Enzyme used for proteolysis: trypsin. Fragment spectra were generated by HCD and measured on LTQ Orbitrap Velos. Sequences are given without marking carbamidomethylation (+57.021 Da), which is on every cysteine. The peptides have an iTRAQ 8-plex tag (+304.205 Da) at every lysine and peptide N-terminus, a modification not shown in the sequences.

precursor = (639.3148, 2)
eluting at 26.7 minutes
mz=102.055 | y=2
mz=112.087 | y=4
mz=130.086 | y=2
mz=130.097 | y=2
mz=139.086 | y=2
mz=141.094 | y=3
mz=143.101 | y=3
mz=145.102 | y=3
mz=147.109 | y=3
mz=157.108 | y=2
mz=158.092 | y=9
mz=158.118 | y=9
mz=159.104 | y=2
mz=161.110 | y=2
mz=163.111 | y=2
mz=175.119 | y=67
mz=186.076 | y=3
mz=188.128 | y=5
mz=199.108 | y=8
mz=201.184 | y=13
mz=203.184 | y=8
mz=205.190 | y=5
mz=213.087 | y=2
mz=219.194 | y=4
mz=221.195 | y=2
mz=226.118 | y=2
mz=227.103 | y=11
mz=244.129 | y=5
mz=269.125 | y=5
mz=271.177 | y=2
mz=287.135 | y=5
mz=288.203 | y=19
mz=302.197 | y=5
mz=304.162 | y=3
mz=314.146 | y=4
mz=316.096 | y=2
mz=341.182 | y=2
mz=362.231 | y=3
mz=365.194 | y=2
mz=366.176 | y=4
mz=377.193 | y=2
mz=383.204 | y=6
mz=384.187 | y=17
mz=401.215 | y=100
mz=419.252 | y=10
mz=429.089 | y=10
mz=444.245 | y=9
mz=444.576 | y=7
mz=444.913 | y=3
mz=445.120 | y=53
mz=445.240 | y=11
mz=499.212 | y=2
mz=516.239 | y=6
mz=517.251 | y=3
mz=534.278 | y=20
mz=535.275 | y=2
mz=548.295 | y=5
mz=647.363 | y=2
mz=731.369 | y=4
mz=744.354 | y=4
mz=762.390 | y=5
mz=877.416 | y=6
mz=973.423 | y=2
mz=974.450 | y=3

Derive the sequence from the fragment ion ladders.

The precursor is at m/z 639.3148, its charge is 2+, and its neutral mass is 1276.615 Da.

y series, read from the C-terminus, beginning at water plus a proton (19.018):
y1 175.119: +156.101 = R
y2 304.162: +129.043 = E
y3 401.215: +97.053 = P
y4 516.239: +115.024 = D
y6 744.354: +228.115 = maybe D + L/I, or E + V; order not shown
Intact peptide (MH+) less the final y ion: 533.27 = maybe D + N, after taking off the terminal +304.21; order not shown

b ladder as read from the N-terminus, with a proton (1.007) as the base:
b1 419.252: +418.245 = N with the terminal +304.21
b2 534.278: +115.026 = D
b3 647.363: +113.085 = L/I
b4 762.390: +115.027 = D
b5 877.416: +115.026 = D
b6 974.450: +97.034 = P
Final b -> MH+ less water: 285.16 = maybe E + R, or V + W; order not shown

So the match is NDLDDPER, and its mass works out to 1276.620 Da. These steps cannot tell L from I.

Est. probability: 0.99
What each peak is:
ion	m/z
E immonium	102.055
R-NH3 immonium	112.087
y1-H2O	157.108
y1-NH3	158.092
y1	175.119
internal PE-CO	199.108
internal DP	213.087
internal PE	227.103
y2-NH3	287.135
y2	304.162
y3-H2O	383.204
y3-NH3	384.187
y3	401.215
b1	419.252
y4-NH3	499.212
y4	516.239
b2-NH3	517.251
b2	534.278
b2 13C	535.275
b3	647.363
y6	744.354
b4	762.390
b5	877.416
b6	974.450